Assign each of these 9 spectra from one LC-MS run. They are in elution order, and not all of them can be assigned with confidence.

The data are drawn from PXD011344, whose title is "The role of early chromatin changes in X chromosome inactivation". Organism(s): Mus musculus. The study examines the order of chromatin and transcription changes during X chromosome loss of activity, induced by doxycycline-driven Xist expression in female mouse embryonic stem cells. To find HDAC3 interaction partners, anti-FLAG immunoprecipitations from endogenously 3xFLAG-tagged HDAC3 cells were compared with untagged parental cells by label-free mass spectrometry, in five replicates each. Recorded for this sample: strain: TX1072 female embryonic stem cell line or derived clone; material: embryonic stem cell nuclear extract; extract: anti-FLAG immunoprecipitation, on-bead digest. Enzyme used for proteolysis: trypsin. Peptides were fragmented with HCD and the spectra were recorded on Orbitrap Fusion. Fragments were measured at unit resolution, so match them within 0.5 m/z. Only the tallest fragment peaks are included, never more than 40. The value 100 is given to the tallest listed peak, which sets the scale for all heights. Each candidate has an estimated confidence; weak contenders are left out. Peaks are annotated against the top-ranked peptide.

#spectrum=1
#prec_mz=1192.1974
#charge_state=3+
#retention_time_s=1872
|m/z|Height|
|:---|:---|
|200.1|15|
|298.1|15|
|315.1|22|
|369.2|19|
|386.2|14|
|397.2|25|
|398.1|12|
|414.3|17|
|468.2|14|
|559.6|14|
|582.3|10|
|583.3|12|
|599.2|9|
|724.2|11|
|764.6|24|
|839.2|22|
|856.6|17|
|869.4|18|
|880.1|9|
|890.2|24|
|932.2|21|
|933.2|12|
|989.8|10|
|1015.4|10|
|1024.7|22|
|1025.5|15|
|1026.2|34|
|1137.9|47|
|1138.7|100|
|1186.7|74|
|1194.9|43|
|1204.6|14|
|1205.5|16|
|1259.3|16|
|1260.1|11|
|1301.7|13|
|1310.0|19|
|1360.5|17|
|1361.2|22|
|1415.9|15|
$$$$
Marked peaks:
200.1	b2
298.1	b3-NH3
315.1	b3
386.2	a4
397.2	b4-NH3
414.3	b4
468.2	b5-NH3
559.6	y10²⁺
582.3	b6-H2O
583.3	b6-NH3
724.2	y13²⁺
839.2	y15²⁺
856.6	b8
932.2	y17²⁺
989.8	y18²⁺
1137.9	y21²⁺
1194.9	y22²⁺
1204.6	y11
1259.3	y23²⁺
1310.0	y24²⁺
1360.5	y25²⁺
Proposed peptide: QADVADQQTTELPAEN(deam)GETENQSPASEEEKEAK (confidence 55%) / QADVADQQTTELPAENGETENQ(deam)SPASEEEKEAK (confidence 15%) / QADVADQQTTELPAENGETEN(deam)QSPASEEEKEAK (confidence 15%)

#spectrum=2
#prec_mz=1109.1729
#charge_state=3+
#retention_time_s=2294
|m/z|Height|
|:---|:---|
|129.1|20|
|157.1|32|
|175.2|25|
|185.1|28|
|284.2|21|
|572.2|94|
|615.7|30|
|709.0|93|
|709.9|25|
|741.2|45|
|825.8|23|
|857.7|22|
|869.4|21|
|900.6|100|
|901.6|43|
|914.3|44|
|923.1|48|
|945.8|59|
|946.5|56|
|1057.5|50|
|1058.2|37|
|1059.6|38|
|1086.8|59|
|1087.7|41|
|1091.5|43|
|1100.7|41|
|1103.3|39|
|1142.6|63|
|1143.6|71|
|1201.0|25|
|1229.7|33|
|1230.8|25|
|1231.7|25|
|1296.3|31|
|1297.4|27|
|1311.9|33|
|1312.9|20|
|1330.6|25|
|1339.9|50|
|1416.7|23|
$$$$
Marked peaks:
157.1	a2 or y1-H2O
175.2	y1
185.1	b2
284.2	b3
1086.8	y21²⁺
1142.6	y10
1229.7	y11
1230.8	y11 M+1
Proposed peptide: SPVSNYSECDAPGNSNSSVSISPPAESEKQTR at M+1 (confidence 50%)

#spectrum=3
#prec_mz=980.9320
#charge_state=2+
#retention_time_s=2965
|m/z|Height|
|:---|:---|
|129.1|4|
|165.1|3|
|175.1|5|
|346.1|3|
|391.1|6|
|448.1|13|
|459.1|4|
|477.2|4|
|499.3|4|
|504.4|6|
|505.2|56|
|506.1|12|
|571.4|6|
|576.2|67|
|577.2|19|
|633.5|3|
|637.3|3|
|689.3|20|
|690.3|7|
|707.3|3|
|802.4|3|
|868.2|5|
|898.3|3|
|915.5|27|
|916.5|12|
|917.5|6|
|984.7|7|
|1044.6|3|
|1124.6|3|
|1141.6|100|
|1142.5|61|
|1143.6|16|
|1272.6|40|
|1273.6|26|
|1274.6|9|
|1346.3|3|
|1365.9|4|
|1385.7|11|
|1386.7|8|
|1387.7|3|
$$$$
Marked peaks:
175.1	y1
504.4	y4
571.4	y10²⁺
633.5	y5
802.4	b9-H2O
898.3	y8-NH3
915.5	y8
916.5	y8 M+1
1044.6	y9
1124.6	y10-NH3
1141.6	y10
1142.5	y10 M+1
Proposed peptide: CS(-h2o)VCGGAIM(ox)PEPGQEETVR (confidence 30%) / CS(-h2o)VCGGAM(ox)IPEPGQEETVR (confidence 5%)

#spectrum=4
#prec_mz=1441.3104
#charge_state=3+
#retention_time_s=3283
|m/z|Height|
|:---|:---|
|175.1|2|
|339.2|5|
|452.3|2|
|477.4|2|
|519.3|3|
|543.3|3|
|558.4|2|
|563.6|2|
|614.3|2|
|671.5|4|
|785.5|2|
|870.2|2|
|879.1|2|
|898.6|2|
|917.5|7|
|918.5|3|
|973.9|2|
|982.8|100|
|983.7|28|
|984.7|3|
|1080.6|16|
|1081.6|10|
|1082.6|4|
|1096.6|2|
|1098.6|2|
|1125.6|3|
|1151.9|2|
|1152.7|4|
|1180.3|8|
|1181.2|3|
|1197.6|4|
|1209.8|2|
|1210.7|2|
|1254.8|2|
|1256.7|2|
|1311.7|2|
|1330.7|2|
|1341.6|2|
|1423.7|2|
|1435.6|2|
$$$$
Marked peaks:
477.4	y4
543.3	b6-H2O
563.6	y10²⁺
614.3	y5
671.5	y12²⁺
879.1	y16²⁺
917.5	b9
918.5	b9 M+1
1125.6	y10
1152.7	y21²⁺
1254.8	y34³⁺
1330.7	b13
1341.6	y12
Proposed peptide: SSISSVLKDPDSNPYSLLDN(deam)TESDQTADTDASESHHSTNR (confidence 25%) / SSISSVLKDPDSNPYSLLDNTESDQTADTDASESHHSTNR at M+1 (confidence 25%) / SSISSVLKDPDSNPYSLLDNTESDQ(deam)TADTDASESHHSTNR (confidence 25%)

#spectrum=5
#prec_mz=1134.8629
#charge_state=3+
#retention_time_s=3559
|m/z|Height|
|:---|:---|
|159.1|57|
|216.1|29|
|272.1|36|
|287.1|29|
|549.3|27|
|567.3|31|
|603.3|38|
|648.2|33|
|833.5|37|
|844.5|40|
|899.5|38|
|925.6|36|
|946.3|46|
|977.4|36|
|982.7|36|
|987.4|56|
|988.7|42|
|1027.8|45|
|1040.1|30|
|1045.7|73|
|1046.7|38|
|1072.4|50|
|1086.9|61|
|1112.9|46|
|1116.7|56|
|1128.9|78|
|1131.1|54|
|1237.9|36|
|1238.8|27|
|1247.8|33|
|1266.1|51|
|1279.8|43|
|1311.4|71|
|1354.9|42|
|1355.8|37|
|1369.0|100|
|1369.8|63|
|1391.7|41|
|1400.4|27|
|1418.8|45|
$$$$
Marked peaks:
159.1	imm W
287.1	y2-NH3
549.3	b5-H2O
567.3	b5
603.3	y5
844.5	y8
1112.9	y19²⁺
1128.9	p-H2O³⁺
1237.9	y21²⁺
1279.8	b21²⁺ or b11
1311.4	y22²⁺
1369.0	y23²⁺
1400.4	b24²⁺
Proposed peptide: STTNYVDFYSTKRPSYRAEQYPGSPDSWV at M+1 (confidence 80%) / STTNYVDFYSTKRPSYRAEQ(deam)YPGSPDSWV (confidence 5%)

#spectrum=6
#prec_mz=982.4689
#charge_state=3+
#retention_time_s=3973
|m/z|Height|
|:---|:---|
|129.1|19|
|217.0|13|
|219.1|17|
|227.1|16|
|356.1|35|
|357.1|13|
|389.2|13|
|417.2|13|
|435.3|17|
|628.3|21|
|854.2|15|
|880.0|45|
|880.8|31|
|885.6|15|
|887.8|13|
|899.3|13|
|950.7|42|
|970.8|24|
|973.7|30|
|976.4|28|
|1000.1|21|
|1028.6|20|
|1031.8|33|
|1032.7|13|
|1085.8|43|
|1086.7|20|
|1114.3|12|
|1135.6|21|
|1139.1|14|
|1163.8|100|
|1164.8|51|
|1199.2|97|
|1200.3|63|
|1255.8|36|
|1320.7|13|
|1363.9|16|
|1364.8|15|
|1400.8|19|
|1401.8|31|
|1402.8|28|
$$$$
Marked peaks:
129.1	y1-H2O
219.1	b2
356.1	y6²⁺
389.2	y3
417.2	b4-H2O
435.3	b4
880.8	y25³⁺
970.8	y18²⁺
1028.6	y19²⁺
1085.8	y20²⁺
1135.6	y21²⁺
1163.8	y22²⁺
1199.2	y23²⁺
1255.8	y24²⁺
1320.7	y25²⁺
1363.9	y26²⁺
Proposed peptide: FASEIAGVDDLGTTGRGN(deam)DMQVGTYIEK (confidence 20%) / FASEIAGVDDLGTTGRGNDMQ(deam)VGTYIEK (confidence 15%)

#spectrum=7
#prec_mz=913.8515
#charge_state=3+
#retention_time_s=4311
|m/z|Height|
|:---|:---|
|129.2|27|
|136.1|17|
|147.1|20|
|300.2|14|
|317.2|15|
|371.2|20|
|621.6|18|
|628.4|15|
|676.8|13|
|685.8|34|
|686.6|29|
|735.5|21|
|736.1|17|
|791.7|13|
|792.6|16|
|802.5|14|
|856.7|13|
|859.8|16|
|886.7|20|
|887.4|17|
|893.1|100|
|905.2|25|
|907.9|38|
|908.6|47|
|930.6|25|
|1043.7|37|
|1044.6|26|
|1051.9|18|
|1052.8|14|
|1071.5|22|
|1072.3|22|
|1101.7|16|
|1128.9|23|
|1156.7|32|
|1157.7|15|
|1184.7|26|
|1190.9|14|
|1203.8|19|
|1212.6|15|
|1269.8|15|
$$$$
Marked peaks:
129.2	y1-H2O
147.1	y1
300.2	b3
317.2	y3
371.2	b4
621.6	b12²⁺
676.8	b13-H2O²⁺
685.8	b13²⁺
735.5	b14²⁺
802.5	y7
856.7	y23³⁺
893.1	y16²⁺
905.2	b17²⁺
907.9	p-H2O³⁺
930.6	y8
1043.7	y9
1044.6	y9 M+1
1071.5	y19²⁺
1156.7	y10
1157.7	y10 M+1
1184.7	y21²⁺
1269.8	y11
Proposed peptide: NGQALLKQTTGEEVLLIQEKLDGIK at M+1 (confidence 99%)

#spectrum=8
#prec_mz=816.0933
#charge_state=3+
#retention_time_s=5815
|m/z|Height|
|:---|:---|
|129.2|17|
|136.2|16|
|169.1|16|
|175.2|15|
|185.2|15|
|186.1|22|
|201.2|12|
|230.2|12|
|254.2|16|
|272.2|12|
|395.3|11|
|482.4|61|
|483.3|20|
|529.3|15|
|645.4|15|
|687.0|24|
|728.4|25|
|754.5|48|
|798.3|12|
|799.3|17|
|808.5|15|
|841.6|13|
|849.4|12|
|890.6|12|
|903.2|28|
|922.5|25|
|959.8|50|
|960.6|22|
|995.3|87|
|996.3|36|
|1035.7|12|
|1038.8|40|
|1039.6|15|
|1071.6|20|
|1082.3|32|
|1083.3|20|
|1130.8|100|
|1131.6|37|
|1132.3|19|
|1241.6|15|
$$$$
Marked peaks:
136.2	imm Y
169.1	b2-NH3
175.2	y1
186.1	b2
254.2	y2-H2O
272.2	y2
482.4	y4
483.3	y4 M+1
754.5	y20³⁺
798.3	y13²⁺
903.2	y15²⁺
922.5	b10
995.3	y17²⁺
1038.8	y18²⁺
1082.3	y19²⁺
1130.8	y20²⁺
Proposed peptide: GQPSSPSPLAYMLSLYRDPLPR at M+1 (confidence 90%)

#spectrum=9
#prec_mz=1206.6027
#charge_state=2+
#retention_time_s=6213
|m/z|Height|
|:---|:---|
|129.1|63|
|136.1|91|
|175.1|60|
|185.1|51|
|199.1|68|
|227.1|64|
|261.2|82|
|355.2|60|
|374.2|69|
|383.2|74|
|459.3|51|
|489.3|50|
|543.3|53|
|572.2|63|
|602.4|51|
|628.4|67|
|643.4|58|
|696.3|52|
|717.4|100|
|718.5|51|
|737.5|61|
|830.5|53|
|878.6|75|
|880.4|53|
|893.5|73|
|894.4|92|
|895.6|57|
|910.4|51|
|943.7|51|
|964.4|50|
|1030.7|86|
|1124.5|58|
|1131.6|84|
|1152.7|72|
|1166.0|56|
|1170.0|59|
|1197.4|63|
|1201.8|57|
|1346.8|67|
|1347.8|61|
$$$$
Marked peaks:
129.1	y1-H2O
199.1	a2
227.1	b2
261.2	y3
374.2	y4
489.3	y5
602.4	y6
717.4	y7
718.5	y7 M+1
830.5	y8
943.7	y9
964.4	b8
1124.5	a10
1131.6	y11
1197.4	p-H2O²⁺
1346.8	y13
1347.8	y13 M+1
Proposed peptide: LLESFENMTSQTSLIDLDIGGK at M+1 (confidence 90%)